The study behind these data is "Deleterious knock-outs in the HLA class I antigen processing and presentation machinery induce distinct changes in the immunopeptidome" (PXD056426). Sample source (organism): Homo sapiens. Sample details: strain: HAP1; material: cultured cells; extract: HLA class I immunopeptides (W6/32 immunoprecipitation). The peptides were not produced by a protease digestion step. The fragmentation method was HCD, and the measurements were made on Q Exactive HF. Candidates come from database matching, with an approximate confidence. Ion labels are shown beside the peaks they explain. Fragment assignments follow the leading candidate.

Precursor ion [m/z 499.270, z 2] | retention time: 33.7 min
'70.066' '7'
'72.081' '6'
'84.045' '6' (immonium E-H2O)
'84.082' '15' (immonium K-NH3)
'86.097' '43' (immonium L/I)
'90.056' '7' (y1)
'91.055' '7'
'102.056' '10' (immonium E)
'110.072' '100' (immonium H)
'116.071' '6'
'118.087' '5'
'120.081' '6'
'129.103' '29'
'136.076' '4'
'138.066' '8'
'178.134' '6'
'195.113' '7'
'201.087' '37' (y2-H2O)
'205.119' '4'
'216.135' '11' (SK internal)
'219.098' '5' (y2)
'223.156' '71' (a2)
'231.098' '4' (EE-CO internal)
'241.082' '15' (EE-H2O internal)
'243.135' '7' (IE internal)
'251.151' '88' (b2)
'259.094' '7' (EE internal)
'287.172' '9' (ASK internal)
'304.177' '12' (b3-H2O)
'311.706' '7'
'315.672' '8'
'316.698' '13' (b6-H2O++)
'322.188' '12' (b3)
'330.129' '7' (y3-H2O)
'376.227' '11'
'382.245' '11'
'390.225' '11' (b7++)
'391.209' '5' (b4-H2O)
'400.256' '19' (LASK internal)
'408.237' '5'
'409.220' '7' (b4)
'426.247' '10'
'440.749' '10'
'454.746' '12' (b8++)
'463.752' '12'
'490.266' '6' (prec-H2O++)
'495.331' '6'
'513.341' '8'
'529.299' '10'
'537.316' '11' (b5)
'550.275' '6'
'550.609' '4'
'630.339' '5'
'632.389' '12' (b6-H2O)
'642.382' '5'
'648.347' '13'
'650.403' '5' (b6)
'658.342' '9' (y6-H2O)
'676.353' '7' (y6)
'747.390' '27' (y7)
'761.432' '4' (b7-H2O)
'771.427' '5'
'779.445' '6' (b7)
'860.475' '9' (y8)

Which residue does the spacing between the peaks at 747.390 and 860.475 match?
The distance between the peaks is 113.085, which fits the residue mass of leucine or isoleucine (L/I), 113.084.

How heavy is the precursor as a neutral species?
996.525 Da [(m/z − 1.00728) × 2].

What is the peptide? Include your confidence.
HLASKIEEA - 99%

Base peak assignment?
Assignment for m/z 110.072: immonium H, i.e. the immonium ion of histidine.

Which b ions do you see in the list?
b2, b3, b4, b5, b6, b7 and b8.

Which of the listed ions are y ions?
y1, y2, y6, y7 and y8.